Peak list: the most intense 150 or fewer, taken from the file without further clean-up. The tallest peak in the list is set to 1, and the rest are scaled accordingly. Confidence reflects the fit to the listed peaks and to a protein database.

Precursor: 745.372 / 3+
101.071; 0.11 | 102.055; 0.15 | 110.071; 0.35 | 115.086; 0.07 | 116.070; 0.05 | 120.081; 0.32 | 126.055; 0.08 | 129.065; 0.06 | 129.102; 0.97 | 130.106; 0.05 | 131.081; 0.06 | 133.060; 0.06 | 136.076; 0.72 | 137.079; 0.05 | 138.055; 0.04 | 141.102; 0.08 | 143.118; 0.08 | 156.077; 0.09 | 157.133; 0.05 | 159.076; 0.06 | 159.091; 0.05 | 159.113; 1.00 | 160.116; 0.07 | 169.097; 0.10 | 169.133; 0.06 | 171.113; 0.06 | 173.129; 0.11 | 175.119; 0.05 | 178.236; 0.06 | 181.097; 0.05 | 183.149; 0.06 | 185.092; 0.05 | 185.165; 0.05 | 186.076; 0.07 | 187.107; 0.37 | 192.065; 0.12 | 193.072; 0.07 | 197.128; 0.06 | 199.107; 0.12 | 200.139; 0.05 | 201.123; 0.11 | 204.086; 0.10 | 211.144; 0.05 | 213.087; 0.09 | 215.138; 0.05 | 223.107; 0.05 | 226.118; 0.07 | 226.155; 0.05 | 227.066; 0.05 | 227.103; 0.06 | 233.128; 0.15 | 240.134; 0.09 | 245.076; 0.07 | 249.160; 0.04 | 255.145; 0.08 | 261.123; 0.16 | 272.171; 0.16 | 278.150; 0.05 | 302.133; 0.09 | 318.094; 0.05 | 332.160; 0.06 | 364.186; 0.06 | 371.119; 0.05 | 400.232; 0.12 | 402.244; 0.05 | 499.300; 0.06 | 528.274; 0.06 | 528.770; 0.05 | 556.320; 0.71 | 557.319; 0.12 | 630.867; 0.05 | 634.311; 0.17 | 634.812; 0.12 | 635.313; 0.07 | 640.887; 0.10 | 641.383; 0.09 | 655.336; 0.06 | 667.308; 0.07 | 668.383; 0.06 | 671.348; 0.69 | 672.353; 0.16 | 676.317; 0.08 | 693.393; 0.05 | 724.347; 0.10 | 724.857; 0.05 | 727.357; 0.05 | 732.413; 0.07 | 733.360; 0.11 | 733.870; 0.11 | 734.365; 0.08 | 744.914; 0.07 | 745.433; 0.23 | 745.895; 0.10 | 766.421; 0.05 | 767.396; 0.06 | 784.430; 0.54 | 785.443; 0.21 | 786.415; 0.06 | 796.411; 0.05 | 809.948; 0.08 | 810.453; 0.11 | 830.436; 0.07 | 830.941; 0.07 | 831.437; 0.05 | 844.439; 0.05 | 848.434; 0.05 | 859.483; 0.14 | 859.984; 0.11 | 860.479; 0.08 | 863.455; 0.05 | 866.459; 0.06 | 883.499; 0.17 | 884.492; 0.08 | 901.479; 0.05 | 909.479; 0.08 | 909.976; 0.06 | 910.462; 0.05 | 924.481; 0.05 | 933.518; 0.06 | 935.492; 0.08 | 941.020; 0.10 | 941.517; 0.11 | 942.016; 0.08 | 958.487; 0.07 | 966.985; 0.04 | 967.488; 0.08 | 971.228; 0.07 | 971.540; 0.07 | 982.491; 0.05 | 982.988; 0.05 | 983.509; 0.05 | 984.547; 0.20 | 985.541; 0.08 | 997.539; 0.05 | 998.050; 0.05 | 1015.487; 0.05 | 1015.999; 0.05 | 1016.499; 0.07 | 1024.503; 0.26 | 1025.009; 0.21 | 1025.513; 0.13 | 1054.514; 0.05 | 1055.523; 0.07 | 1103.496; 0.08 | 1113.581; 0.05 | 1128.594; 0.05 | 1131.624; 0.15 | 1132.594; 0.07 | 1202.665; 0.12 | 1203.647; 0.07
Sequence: SVDDSATNNKAFTVLDGVQPR (confident)
Elemental formula: C94H152N28O35; Matched intensity: 44%; Protein: Integral membrane protein 2 (LOC103514278, A0A1S3D9Z0); Location: 283-303; Taxon: Diaphorina citri; Precursor neutral mass: 2233.094 Da; Residues whose order the peaks leave open: S1-V2, S5-A6, T7-K10
Assignments: 101.071 -> Q immonium, 120.081 -> F immonium, 131.081 -> SA-28 internal, 159.076 -> SA internal, 159.113 -> a2, 160.116 -> a2 isotope, 169.097 -> b2-18, 173.129 -> TV-28 internal, 175.119 -> y1, 187.107 -> b2, 200.139 -> KA internal, 201.123 -> TV internal, 226.118 -> QP internal, 255.145 -> y2-17, 272.171 -> y2, 302.133 -> b3, 318.094 -> DDS internal, 400.232 -> y3, 499.300 -> y4, 556.320 -> y5, 557.319 -> y5 isotope, 667.308 -> b13-18(2+), 671.348 -> y6, 672.353 -> y6 isotope, 676.317 -> b13(2+), 766.421 -> y7-18, 767.396 -> y7-17, 784.430 -> y7, 830.436 -> y15(2+), 830.941 -> y15(2+) isotope, 831.437 -> y15(2+) 2nd isotope, 866.459 -> y8-17, 883.499 -> y8, 909.479 -> y17(2+), 909.976 -> y17(2+) isotope, 958.487 -> y18-17(2+), 966.985 -> y18(2+), 967.488 -> y18(2+) isotope, 984.547 -> y9, 1015.487 -> y19-18(2+), 1024.503 -> y19(2+), 1025.009 -> y19(2+) isotope, 1025.513 -> y19(2+) 2nd isotope, 1103.496 -> b11, 1131.624 -> y10, 1202.665 -> y11

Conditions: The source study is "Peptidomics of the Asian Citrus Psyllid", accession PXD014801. Origin (species): Diaphorina citri. Peptides extracted with phenol, chloroform/methanol or TCA/acetone methods, separated by centrifugal ultrafiltration, desalted, and analysed by high-resolution LC-MS/MS on an Orbitrap Fusion Lumos. Prep note: protease digestion skipped. Source instrument: Orbitrap Fusion Lumos.